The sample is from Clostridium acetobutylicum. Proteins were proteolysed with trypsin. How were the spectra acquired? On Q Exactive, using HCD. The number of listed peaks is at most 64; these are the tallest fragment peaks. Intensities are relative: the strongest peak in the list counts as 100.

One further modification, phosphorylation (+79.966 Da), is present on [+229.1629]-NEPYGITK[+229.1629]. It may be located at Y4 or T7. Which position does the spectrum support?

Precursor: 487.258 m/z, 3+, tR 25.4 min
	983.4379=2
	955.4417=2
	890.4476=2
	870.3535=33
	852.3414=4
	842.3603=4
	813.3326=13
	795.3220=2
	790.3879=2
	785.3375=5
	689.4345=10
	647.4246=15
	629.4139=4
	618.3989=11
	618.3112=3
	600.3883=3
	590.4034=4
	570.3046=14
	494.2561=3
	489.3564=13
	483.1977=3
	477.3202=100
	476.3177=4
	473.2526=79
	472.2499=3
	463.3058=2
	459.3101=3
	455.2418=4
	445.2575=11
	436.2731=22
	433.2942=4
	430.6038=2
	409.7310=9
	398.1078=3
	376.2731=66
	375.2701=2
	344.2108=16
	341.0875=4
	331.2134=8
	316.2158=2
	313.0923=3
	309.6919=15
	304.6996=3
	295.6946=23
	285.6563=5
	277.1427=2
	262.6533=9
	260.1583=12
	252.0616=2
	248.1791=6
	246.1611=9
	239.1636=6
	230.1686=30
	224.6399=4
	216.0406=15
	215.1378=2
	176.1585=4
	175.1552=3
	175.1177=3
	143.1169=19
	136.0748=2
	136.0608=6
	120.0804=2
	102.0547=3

The modified site is Y4, giving [+229.1629]-NEPY[+79.9663]GITK[+229.1629]. On the basis of y(2) at 477.3202, y(4) at 647.4246 and b(5) at 870.3535, the site that fits is Y4, not T7.

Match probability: 99%
Assignments: 102.0547 is immonium E; 136.0748 is immonium Y; 215.1378 is IT internal; 216.0406 is immonium Y(ph); 230.1686 is cleaved tag; 239.1636 is y(2)^2+; 313.0923 is PY[+79.9663]-28 internal; 316.2158 is a(1); 341.0875 is PY[+79.9663] internal; 344.2108 is b(1); 376.2731 is y(1); 398.1078 is PY[+79.9663]G internal; 445.2575 is a(2); 455.2418 is b(2)-18; 459.3101 is y(2)-18; 473.2526 is b(2); 477.3202 is y(2); 494.2561 is y(6)^2+; 570.3046 is b(3); 590.4034 is y(3); 629.4139 is y(4)-18; 647.4246 is y(4); 785.3375 is a(4); 795.3220 is b(4)-18; 813.3326 is b(4); 842.3603 is a(5); 852.3414 is b(5)-18; 870.3535 is b(5); 890.4476 is y(5); 955.4417 is a(6); 983.4379 is b(6)